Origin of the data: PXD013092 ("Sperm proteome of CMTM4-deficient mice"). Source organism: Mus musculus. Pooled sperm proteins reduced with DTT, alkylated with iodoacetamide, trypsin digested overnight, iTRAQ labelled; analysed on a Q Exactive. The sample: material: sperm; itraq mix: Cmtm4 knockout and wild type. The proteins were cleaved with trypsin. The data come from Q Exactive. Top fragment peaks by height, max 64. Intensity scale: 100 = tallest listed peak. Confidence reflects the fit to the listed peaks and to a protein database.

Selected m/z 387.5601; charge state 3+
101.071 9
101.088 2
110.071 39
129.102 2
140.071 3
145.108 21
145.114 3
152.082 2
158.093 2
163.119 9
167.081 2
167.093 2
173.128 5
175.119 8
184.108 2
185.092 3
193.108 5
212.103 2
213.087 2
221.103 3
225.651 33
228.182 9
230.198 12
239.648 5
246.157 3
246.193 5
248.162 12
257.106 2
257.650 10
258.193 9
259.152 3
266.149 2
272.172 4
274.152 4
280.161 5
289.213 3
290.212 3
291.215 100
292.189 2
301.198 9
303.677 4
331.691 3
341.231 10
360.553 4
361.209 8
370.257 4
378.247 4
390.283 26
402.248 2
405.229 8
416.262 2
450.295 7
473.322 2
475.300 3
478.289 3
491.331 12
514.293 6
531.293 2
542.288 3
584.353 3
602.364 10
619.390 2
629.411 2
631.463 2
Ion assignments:
y1	291.22
y2	390.28
y3	491.33
y4	619.39
b1	258.19
b2	405.23
b3	542.29
y3-H2O	473.32
y4-NH3	602.36
b2-CH4SO	341.23
b3-CH4SO	478.29
a1	230.20
a3	514.29
imm(Q)	101.07
imm(H)	110.07
whole tag	145.11
Suggested sequence: [+144.1021]-IM[+15.9949]HQTVK[+144.1021]
Match confidence: confident
Other candidates: none found
Precursor mass error: -3.6 ppm; Matched intensity: 56%; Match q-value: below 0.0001; Taxon: Mus musculus